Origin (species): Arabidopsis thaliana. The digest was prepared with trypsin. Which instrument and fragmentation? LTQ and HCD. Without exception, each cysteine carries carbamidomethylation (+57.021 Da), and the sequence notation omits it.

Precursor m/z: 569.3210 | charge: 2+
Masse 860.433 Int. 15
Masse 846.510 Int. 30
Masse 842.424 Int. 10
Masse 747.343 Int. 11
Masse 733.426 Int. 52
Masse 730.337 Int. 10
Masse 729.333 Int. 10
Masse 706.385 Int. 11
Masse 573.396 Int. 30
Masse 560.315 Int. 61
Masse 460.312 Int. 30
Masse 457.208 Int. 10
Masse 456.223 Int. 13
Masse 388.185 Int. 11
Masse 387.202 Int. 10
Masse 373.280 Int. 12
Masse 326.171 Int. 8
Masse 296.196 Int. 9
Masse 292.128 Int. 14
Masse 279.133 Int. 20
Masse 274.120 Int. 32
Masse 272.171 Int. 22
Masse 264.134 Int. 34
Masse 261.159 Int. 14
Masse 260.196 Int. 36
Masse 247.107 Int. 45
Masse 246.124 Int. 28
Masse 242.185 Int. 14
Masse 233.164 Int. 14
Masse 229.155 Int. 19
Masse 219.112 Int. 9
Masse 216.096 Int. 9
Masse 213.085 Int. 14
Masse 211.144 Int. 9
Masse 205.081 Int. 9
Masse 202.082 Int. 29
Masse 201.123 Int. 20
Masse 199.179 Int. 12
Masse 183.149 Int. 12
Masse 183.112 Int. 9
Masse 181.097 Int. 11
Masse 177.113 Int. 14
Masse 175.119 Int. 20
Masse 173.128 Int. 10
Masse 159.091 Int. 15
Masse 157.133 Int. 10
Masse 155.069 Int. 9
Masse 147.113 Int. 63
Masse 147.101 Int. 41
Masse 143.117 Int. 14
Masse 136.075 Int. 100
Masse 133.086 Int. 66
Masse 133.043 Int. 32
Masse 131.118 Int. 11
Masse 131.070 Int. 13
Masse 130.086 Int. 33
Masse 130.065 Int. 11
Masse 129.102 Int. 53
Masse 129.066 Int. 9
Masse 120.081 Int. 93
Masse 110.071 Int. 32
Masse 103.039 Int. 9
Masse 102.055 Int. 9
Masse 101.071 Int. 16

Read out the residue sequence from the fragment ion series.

The precursor, m/z 569.3210 with charge state 2+, has neutral mass 1136.627 Da.

The y ions, taken from the C-terminus, build up from water plus a proton (19.018):
y1 147.113: +128.095 = K
y2 260.196: +113.083 = L/I
y3 373.280: +113.084 = L/I
y4 460.312: +87.032 = S
y5 573.396: +113.084 = L/I
y6 733.426: +160.030 = C(+57.02)
y7 846.510: +113.084 = L/I
Step from the final y ion to the whole peptide (MH+): 291.12 = a gap that could be Q + Y

Partial sequence: {291.12}LCLSLLK. L stands for leucine or isoleucine, which have the same mass.

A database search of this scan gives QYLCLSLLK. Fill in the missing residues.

The gap of 291.12 is QY, calculated 291.122.
The whole peptide comes to 1136.626 Da, against 1136.627 measured.

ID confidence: 0.99
Fragment ions: 101.071 (a(1)) | 129.102 (y(1)-H2O) | 130.086 (y(1)-NH3) | 133.043 (C(cam) immonium) | 136.075 (Y immonium) | 147.113 (y(1)) | 173.128 (internal LS-CO) | 183.112 (internal LS-H2O) | 201.123 (internal LS) | 242.185 (y(2)-H2O) | 260.196 (y(2)) | 264.134 (a(2)) | 274.120 (b(2)-H2O) | 292.128 (b(2)) | 373.280 (y(3)) | 387.202 (b(3)-H2O) | 388.185 (b(3)-NH3) | 460.312 (y(4)) | 560.315 (precursor-H2O^2) | 573.396 (y(5)) | 733.426 (y(6)) | 747.343 (b(6)-H2O) | 846.510 (y(7)) | 860.433 (b(7)-H2O)